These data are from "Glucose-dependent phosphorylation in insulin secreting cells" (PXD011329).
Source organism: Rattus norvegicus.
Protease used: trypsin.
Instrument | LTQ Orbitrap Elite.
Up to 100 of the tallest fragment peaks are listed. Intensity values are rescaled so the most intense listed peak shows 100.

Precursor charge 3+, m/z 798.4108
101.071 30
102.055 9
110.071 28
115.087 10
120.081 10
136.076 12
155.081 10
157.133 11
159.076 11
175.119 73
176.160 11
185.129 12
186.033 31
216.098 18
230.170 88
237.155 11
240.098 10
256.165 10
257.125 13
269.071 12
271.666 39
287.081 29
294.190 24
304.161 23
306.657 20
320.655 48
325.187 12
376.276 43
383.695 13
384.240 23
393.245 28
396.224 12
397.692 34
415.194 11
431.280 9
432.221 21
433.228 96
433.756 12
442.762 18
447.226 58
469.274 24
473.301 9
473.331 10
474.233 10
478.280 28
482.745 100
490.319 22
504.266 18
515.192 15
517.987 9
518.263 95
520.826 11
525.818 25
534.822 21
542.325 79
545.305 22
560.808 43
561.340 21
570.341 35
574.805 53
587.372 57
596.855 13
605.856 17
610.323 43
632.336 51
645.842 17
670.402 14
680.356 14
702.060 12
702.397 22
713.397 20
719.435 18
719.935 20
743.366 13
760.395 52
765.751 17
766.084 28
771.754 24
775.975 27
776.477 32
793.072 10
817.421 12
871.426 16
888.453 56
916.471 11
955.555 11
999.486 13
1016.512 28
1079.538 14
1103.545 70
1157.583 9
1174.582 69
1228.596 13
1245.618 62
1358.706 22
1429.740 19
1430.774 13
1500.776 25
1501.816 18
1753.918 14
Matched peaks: {"175.119": "y1+", "304.161": "y2+", "432.221": "y3+", "545.305": "y4+", "632.336": "y5+", "760.395": "y6+", "888.453": "y7+", "1016.512": "y8+", "1103.545": "y9+", "1174.582": "y10+", "1245.618": "y11+", "1358.706": "y12+", "1429.740": "y13+", "1500.776": "y14+", "1753.918": "y17+", "473.301": "b2+", "237.155": "b2++", "320.655": "b3++", "397.692": "b5++", "447.226": "b6++", "482.745": "b7++", "518.263": "b8++", "574.805": "b9++", "610.323": "b10++", "645.842": "b11++", "817.421": "b14++", "415.194": "y3-NH3+", "743.366": "y6-NH3+", "871.426": "y7-NH3+", "999.486": "y8-NH3+", "1228.596": "y11-NH3+", "542.325": "b3-H3PO4+", "271.666": "b3-H3PO4++", "433.756": "b7-H3PO4++", "474.233": "b7-NH3++", "469.274": "b8-H3PO4++", "525.818": "b9-H3PO4++", "561.340": "b10-H3PO4++", "596.855": "b11-H3PO4++", "680.356": "b12-H2O++", "765.751": "precursor-H3PO4+++", "155.081": "internal-PG", "157.133": "internal-AL-CO", "159.076": "internal-AS", "185.129": "internal-AL", "216.098": "internal-SQ", "256.165": "internal-AAL", "257.125": "internal-QQ", "325.187": "internal-PGVA", "396.224": "internal-PGVAA", "101.071": "Q immonium", "102.055": "E immonium", "230.170": "cleaved tag", "766.084": "precursor-H3PO4+++ M+1"}
Ranked matches:
  [TMT6plex]-SRS[Phospho]PGVAALAASQQQSLQER, probability 99%
Molecular formula: C93[13C]4H167N31[15N]O36P
Precursor error: +1.8 ppm
Share of listed intensity explained: 63%
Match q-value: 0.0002
Order not fixed by the main ion series: S1-R2, P4-G5